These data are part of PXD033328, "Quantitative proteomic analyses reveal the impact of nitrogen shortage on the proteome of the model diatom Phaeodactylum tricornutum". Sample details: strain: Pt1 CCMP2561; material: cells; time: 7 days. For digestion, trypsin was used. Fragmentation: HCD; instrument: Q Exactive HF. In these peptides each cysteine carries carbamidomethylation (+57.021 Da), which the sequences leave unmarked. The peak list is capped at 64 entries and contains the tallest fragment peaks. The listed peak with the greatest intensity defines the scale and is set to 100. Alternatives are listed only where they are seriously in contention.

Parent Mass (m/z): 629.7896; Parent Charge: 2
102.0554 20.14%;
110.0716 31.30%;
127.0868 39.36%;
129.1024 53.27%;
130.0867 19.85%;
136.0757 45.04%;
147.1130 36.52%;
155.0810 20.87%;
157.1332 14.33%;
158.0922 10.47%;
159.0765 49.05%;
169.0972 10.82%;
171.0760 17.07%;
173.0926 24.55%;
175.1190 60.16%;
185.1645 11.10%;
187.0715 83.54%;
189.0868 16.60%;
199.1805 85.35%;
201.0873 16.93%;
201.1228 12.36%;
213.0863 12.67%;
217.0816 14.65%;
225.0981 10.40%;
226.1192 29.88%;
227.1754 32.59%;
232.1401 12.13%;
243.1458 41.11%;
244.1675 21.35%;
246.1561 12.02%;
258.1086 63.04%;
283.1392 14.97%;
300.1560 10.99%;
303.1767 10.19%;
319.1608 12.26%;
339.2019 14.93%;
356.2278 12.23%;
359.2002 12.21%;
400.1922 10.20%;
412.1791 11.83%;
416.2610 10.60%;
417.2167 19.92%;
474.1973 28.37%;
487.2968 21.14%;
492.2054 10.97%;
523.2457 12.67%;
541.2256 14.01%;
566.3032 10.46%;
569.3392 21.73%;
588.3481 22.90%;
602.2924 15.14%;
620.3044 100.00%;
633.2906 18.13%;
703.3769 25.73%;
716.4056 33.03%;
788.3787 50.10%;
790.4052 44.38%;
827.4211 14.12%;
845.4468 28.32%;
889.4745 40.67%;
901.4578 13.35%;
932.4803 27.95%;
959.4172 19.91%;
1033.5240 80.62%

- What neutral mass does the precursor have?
  1257.565 Da, found by subtracting 1.00728 from the m/z and multiplying the difference by 2.

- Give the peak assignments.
  H immonium at 110.0716; y1-18 at 129.1024; y1-17 at 130.0867; y1 at 147.1130; a2 at 159.0765; b2 at 187.0715; b3 at 300.1560; y3 at 319.1608; PGFGD internal at 474.1973; y6-18 at 602.2924; y6 at 620.3044; y9 at 959.4172

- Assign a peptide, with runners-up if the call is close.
  DALDSHPGFGDK 0.99
Further peaks fit a co-eluting peptide: LITSEQTAAVAR [z=2] - y1 at 175.1190; b2 at 227.1754; y2 at 246.1561; y4 at 416.2610; y5 at 487.2968; y6 at 588.3481; y7 at 716.4056; y8 at 845.4468; y9 at 932.4803; y10 at 1033.5240